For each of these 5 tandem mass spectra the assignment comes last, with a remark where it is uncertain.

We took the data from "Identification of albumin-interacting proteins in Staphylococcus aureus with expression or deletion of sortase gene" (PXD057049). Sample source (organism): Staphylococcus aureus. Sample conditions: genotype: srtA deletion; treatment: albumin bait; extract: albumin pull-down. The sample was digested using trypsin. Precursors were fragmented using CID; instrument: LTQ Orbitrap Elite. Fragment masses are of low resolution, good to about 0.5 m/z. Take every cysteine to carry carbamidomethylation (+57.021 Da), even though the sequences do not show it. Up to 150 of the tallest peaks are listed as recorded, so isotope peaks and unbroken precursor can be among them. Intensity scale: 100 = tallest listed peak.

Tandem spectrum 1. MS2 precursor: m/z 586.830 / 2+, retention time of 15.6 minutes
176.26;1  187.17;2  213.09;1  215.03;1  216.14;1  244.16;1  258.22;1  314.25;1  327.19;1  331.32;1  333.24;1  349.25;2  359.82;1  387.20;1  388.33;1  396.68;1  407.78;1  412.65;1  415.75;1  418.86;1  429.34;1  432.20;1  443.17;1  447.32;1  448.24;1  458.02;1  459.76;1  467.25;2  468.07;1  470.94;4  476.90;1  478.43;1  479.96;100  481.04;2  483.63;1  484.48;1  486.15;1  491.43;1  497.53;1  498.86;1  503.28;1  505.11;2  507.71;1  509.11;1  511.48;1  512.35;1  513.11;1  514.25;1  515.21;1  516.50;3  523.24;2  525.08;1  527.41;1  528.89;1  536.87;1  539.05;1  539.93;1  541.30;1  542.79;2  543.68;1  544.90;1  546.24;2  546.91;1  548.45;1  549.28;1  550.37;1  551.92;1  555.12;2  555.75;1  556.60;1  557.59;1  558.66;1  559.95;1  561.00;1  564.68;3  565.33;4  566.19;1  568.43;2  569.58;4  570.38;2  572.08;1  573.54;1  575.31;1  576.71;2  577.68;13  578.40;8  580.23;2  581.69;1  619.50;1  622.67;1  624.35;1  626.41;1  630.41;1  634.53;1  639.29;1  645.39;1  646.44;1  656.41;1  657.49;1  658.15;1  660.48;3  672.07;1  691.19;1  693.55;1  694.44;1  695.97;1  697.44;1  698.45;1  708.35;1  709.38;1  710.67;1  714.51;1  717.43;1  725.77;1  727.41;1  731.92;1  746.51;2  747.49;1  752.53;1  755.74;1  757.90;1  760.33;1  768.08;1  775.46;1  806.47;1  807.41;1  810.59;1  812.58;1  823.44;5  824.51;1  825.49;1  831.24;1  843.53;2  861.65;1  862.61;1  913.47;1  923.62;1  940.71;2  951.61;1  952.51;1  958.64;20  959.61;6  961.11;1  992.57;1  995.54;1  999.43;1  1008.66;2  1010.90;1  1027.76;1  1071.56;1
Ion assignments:
958.64: y9
479.96: y9²⁺
940.71: y9-H2O
470.94: y9-H2O²⁺
187.17: a2
577.68: parent-H2O²⁺
959.61: y9 13C
Best match: TLAQEIADALK
Assignment confidence: low
Alternative assignments: nothing close
Measured neutral mass: 1171.645 Da

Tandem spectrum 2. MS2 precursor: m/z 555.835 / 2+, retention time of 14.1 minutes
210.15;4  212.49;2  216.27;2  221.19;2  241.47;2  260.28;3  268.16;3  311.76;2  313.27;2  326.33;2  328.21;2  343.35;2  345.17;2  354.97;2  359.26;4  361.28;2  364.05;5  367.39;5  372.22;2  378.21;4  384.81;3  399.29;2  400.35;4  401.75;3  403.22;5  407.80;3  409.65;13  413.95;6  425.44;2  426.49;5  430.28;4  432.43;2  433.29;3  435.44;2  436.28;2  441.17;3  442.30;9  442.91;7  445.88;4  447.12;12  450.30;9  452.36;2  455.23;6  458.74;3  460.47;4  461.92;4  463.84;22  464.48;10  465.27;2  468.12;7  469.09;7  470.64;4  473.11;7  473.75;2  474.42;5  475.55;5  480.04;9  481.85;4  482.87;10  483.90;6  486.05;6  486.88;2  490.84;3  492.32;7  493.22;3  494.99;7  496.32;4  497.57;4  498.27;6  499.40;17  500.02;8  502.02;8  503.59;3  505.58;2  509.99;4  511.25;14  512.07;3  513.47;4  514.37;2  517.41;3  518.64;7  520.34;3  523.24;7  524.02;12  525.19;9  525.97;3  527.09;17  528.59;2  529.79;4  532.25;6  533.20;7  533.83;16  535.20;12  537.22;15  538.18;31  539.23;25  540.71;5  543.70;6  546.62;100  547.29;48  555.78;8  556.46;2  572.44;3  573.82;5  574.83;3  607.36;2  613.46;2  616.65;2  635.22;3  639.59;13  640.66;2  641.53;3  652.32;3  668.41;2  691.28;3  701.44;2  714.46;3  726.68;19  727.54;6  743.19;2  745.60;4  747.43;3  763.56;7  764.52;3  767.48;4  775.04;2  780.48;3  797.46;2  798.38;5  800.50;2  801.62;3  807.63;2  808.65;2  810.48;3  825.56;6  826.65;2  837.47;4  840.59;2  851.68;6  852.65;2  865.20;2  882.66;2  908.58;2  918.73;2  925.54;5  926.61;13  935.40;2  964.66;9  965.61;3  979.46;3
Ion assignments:
260.28: y2 +LK
511.25: y5 +GGH
726.68: y7 +SK
825.56: y8 +V
926.61: y9 +T
463.84: y9²⁺
499.40: y10²⁺ +A
714.46: b8
964.66: b10 +HL
482.87: b10²⁺
367.39: b4-H2O
639.59: y6 or b7-H2O
546.62: parent-H2O²⁺
512.07: y5 13C
727.54: y7 13C
826.65: y8 13C
965.61: b10 13C
Best match: IATVSKGGHLK
Assignment confidence: high
Alternative assignments: nothing close
Share of listed intensity explained: 27% | Bond coverage: 8 of 10 | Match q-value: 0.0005 | Measured neutral mass: 1109.655 Da

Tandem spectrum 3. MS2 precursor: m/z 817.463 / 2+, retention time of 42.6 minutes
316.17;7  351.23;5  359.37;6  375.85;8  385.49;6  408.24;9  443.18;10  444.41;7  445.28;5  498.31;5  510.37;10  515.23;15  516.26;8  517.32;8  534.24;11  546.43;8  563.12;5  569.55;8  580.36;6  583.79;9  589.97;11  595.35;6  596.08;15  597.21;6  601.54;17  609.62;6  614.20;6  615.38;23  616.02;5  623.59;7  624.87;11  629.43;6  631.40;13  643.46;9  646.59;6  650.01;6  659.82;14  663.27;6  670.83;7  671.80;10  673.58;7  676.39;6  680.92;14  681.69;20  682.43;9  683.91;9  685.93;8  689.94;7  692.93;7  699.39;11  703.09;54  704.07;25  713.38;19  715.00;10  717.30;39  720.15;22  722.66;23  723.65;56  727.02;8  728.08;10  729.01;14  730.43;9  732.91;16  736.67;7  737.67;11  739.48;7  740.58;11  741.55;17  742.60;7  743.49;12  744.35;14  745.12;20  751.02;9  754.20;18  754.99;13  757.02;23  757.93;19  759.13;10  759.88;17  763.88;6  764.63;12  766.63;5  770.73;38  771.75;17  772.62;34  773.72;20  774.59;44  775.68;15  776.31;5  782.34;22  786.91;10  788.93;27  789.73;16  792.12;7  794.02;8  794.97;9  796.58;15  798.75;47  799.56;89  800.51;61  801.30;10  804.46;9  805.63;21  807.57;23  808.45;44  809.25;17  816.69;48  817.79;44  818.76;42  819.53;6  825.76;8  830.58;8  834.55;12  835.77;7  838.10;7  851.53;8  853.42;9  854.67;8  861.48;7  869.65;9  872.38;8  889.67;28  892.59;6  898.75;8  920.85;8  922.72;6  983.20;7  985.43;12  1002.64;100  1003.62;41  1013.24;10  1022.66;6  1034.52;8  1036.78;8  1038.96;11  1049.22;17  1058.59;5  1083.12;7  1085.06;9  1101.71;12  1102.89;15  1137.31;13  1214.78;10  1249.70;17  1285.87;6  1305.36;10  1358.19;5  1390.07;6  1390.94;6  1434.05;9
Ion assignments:
673.58: y6
774.59: y7 +T
889.67: y8 +D
1002.64: y9 +I
1101.71: y10 +V
1434.05: y13 +ANF
717.30: y13²⁺
1390.94: b13
515.23: b5-H2O
615.38: b6-NH3
1285.87: b12-H2O
808.45: parent-H2O²⁺
775.68: y7 13C
1003.62: y9 13C
Best match: SIANFVIDTTKLSPK
Assignment confidence: high
Alternative assignments: nothing close
Share of listed intensity explained: 17% | Bond coverage: 7 of 14 | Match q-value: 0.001 | Measured neutral mass: 1632.911 Da

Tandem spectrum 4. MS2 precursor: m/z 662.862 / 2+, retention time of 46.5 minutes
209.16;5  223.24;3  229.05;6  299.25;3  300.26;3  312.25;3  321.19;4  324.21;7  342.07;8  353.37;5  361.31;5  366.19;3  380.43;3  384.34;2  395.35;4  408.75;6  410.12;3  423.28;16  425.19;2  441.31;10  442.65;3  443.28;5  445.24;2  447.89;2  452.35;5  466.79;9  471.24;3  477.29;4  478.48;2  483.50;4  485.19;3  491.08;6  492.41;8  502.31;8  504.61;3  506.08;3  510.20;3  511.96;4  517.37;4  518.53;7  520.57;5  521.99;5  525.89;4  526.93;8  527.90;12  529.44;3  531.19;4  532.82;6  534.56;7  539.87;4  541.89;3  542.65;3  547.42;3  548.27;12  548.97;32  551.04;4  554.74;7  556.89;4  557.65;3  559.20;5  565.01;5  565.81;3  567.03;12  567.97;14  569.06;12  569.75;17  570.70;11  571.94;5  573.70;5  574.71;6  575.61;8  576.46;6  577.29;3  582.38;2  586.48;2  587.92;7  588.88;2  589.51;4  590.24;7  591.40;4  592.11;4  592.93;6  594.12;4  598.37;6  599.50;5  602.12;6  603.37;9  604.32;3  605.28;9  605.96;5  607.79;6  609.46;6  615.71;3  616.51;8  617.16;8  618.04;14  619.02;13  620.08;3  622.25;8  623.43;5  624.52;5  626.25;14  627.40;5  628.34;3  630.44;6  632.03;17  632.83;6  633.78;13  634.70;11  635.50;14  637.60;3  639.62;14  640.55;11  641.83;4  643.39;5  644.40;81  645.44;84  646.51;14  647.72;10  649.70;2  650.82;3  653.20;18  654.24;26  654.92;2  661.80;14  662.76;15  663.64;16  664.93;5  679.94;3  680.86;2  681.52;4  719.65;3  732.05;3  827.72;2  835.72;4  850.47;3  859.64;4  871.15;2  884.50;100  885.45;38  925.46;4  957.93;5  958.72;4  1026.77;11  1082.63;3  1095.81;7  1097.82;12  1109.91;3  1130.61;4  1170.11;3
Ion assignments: no ion series assigned
Best match: no confident match
Measured neutral mass: 1323.709 Da

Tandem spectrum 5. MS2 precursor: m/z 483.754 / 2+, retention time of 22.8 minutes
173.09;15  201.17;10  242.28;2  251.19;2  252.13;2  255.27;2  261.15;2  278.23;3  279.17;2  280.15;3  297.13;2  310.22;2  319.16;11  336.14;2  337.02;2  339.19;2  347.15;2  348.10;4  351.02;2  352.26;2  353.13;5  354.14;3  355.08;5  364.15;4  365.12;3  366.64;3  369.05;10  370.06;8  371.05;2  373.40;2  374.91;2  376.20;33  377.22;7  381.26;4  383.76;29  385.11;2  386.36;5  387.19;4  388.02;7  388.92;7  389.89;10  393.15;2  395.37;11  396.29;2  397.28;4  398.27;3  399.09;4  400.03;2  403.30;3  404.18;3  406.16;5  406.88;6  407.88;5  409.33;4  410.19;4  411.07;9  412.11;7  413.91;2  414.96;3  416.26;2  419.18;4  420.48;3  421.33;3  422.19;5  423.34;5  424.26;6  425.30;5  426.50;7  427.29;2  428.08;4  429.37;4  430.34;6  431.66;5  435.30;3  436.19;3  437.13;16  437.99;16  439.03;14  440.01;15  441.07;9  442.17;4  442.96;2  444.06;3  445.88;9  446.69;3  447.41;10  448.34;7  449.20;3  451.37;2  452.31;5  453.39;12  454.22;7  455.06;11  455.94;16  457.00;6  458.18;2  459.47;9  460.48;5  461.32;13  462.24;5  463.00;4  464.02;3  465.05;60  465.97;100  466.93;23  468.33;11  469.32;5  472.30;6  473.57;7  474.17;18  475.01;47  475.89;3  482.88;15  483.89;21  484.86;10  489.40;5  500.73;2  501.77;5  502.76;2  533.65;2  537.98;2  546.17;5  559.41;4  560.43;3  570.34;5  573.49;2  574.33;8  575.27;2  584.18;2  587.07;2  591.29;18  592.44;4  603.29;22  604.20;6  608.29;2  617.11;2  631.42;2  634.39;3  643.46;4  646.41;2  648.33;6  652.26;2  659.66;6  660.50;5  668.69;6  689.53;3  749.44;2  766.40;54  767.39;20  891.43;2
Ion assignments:
319.16: y3 +GSR
376.20: y4 +G
603.29: y6 +NL
766.40: y7 +Y
383.76: y7²⁺
201.17: b2 +SL
364.15: b3 +Y
591.29: b5 +NL
648.33: b6 +G
173.09: a2
336.14: a3
475.01: parent-H2O²⁺
377.22: y4 13C
592.44: b5 13C
604.20: y6 13C
767.39: y7 13C
Best match: SLYNLGGSR
Assignment confidence: fairly high
Alternative assignments: nothing close
Share of listed intensity explained: 26% | Bond coverage: 4 of 8 | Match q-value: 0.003 | Measured neutral mass: 965.493 Da